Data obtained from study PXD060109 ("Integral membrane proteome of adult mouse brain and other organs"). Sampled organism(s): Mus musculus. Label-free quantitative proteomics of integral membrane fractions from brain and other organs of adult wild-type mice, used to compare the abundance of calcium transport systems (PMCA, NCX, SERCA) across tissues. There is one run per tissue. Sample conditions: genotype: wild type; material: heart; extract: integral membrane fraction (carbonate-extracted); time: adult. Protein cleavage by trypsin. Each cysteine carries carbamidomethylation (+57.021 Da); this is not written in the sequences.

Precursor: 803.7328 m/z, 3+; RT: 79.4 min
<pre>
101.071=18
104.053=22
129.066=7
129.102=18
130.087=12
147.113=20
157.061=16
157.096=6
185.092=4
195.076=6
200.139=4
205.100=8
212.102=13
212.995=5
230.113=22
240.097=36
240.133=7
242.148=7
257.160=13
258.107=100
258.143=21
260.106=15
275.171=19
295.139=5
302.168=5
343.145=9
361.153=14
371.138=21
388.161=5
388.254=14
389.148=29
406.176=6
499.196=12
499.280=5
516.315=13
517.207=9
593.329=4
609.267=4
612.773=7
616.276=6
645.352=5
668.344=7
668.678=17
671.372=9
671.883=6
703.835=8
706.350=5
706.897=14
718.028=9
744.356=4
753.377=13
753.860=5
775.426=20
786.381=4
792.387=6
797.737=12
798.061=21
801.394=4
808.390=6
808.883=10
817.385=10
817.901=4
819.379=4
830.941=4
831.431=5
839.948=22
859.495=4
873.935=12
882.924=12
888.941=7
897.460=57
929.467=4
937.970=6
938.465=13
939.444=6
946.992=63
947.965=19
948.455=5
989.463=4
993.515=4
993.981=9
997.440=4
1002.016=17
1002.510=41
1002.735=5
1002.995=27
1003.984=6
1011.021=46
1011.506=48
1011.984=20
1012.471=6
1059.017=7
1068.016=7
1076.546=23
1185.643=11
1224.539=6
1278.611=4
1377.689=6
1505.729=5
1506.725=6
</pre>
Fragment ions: 147.113 y(1), 275.171 y(2), 388.254 y(3), 516.315 y(4), 645.352 y(5), 859.495 y(7), 1185.643 y(10), 593.329 y(10)++, 671.372 y(11)++, 706.897 y(12)++, 775.426 y(13)++, 839.948 y(14)++, 897.460 y(15)++, 946.992 y(16)++, 1011.021 y(17)++, 1076.546 y(18)++, 718.028 y(18)+++, 157.061 b(1), 258.107 b(2), 389.148 b(3), 517.207 b(4), 616.276 b(5), 1224.539 b(10), 612.773 b(10)++, 882.924 b(15)++, 1068.016 b(18)++, 129.102 y(1)-H2O, 130.087 y(1)-NH3, 257.160 y(2)-H2O, 258.143 y(2)-NH3, 499.280 y(4)-NH3, 830.941 y(14)-H2O++, 831.431 y(14)-NH3++, 888.941 y(15)-NH3++, 1002.016 y(17)-H2O++, 1002.510 y(17)-NH3++, 240.097 b(2)-H2O, 371.138 b(3)-H2O, 499.196 b(4)-H2O, 817.385 b(14)-H2O++, 1059.017 b(18)-H2O++, 129.066 a(1), 230.113 a(2), 361.153 a(3), 797.737 p-H2O+++, 798.061 p-NH3+++, 242.148 internal-QL, 260.106 internal-MQ, 101.071 immonium Q, 104.053 immonium M
Peptide call: (fo)-QTMQVDEHARPQTTLEQLQK
Certainty: very likely, 90%
PTMs: formylation on the N-terminus; Formula: C100H165N31O36S; Calculated monoisotopic mass: 2408.1754 Da; Error: +0.5 ppm; Explained intensity: 69%; Bond coverage: 16 of 19; Protein match: 3-ketoacyl-CoA thiolase, mitochondrial (Acaa2, Q8BWT1); Protein positions: 215-234